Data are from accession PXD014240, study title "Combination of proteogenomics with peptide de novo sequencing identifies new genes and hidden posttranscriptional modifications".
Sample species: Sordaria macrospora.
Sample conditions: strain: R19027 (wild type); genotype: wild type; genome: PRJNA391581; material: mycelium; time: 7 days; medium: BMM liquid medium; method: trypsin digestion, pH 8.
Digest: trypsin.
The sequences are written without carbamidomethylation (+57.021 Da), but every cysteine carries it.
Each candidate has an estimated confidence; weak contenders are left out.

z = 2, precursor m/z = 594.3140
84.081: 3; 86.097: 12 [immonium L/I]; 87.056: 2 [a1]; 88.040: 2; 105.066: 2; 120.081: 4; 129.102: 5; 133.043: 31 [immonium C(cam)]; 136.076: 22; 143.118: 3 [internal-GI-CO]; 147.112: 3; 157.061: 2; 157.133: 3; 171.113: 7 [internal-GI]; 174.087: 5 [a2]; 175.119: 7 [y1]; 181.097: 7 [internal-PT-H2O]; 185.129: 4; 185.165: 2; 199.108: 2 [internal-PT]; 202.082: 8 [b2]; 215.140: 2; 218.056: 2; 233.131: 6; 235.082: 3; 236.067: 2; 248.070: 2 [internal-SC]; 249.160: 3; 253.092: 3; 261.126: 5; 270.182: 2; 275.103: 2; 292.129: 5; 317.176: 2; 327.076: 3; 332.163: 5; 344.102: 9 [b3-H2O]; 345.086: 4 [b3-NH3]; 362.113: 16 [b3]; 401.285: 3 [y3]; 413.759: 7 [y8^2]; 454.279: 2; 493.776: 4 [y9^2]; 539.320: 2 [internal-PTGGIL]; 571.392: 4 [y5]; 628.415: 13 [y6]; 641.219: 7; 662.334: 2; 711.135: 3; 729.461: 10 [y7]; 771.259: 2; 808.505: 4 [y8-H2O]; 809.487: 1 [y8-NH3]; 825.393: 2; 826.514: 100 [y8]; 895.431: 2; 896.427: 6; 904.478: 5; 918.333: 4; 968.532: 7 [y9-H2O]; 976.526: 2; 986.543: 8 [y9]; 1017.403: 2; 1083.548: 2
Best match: NSCPTGGILIR - very strong, 99%
Formula: C49H86N16O16S
Calculated monoisotopic mass: 1186.6128 Da
Explained intensity: 67%
From protein: FAD-binding PCMH-type domain-containing protein (SMACR_07193, A0A8S8ZNW0)
Taxon: Sordaria macrospora
Precursor neutral mass: 1186.613 Da
Order not shown by the fragments: N1-S2, G7-I8